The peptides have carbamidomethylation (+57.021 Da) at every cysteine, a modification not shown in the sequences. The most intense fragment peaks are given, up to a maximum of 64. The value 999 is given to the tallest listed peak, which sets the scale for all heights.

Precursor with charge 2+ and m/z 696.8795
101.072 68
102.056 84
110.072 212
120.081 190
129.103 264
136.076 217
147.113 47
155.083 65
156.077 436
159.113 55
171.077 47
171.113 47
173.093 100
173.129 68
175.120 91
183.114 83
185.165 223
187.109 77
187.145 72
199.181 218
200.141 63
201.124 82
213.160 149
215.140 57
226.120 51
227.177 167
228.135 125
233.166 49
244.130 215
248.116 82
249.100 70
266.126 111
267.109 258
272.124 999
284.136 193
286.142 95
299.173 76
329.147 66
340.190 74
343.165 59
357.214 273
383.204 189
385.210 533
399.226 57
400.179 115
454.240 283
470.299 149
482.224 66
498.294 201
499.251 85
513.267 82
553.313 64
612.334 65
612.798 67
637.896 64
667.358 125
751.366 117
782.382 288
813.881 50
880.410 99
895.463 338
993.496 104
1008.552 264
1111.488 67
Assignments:
* 272.124 = b3
* 385.210 = b4
* 156.077 = y1
* 895.463 = y8
* 782.382 = y7
* 454.240 = y4
* 357.214 = a4
* 1008.552 = y9
* 267.109 = y2-NH3
* 185.165 = internal-VI-CO
* 199.181 = internal-IL-CO
* 244.130 = a3
* 110.072 = immonium H
* 498.294 = b5
* 284.136 = y2
* 383.204 = y3
* 227.177 = internal-IL
* 213.160 = internal-VI
* 470.299 = a5
* 228.135 = internal-VQ
* 667.358 = y6
* 266.126 = y2-H2O
* 299.173 = internal-AVQ
* 101.072 = immonium Q
* 329.147 = internal-DNV
* 553.313 = y5
* 200.141 = internal-VQ-CO
* 343.165 = internal-IDN
* 171.113 = internal-VA
Shortlist:
#1 GDVILIDNVAVQH (almost certain, 99%)
PTMs: none; Elemental formula: C61H101N17O20; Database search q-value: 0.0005; Termini: one end was not made by the enzyme; Residues the ladder does not order: G1-V3

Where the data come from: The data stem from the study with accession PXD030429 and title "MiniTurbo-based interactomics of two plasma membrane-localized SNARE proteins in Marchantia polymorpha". Sample: Marchantia polymorpha. The protease here was trypsin. The spectra come from Q Exactive, and fragmentation was by HCD.